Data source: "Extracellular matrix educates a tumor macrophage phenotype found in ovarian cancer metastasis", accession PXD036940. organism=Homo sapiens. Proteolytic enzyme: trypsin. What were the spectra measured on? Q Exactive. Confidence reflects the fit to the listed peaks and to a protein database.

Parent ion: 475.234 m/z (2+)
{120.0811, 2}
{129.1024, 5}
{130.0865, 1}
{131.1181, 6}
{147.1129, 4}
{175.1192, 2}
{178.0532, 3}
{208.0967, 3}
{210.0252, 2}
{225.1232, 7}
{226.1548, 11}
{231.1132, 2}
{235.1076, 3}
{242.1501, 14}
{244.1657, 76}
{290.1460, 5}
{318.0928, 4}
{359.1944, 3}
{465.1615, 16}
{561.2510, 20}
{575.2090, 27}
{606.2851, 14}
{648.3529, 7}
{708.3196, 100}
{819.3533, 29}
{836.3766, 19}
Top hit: IQFSDDPK - 0.99
Modified residues: none
Formula: C42H64N10O15
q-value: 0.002
Protein's organism: Homo sapiens
Residues whose order the peaks leave open: S4-D5
Labelled peaks:
120.08: F immonium
129.10: y1-H2O
130.09: y1-NH3
147.11: y1
225.12: b2-NH3
226.15: y2-H2O
235.11: internal FS
242.15: b2
244.17: y2
318.09: internal SDD
359.19: y3
465.16: internal FSDD
561.25: y5
708.32: y6
819.35: y7-NH3
836.38: y7